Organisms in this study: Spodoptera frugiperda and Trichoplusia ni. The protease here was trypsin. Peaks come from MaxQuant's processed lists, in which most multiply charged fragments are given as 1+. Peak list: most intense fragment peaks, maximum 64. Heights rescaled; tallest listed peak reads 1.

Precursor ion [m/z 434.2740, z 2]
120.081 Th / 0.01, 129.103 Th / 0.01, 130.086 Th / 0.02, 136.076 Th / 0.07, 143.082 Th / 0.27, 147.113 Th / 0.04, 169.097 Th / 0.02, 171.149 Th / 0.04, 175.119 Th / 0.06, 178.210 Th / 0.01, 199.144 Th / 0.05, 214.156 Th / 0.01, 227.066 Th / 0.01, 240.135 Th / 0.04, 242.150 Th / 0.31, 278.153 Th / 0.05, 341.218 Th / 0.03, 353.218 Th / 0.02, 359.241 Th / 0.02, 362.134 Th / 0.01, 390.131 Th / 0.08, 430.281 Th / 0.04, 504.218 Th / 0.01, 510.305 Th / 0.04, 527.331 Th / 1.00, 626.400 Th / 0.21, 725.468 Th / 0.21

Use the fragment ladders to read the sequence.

The neutral mass of the precursor (m/z 434.2740, 2+) is 866.533 Da.

The y series goes from the C-terminus, and its starting value is water plus a proton (19.018):
y1 175.119: +156.101 = R
y3 359.241: +184.122 = tentatively A + L/I, order unknown
y4 430.281: +71.040 = A
y5 527.331: +97.050 = P
y6 626.400: +99.069 = V
y7 725.468: +99.068 = V
Taking the last y ion from MH+ leaves 142.07 = a gap consistent with A + A

b ions in order from the N-terminus, measured from a proton (1.007):
b? 143.082: +142.075 = a gap consistent with A + A
b? 242.150: +99.068 = V
b? 341.218: +99.068 = V

Combined: {142.075}VVPA{184.122}R. These steps give only the mass of each gap.

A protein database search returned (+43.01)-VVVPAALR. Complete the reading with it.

The gap of 142.075 is (+43.01)-V, calculated 142.074.
The gap of 184.122 is AL, calculated 184.121.
The peptide's calculated mass is 866.534 Da.

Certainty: 0.85
Identified fragments:
b1: 143.082
internal PA: 169.097
internal VV-CO: 171.149
y1: 175.119
internal VV: 199.144
a2: 214.156
internal PAA: 240.135
b2: 242.150
b3: 341.218
internal PAAL: 353.218
y3: 359.241
y4: 430.281
y5-NH3: 510.305
y5: 527.331
y6: 626.400
y7: 725.468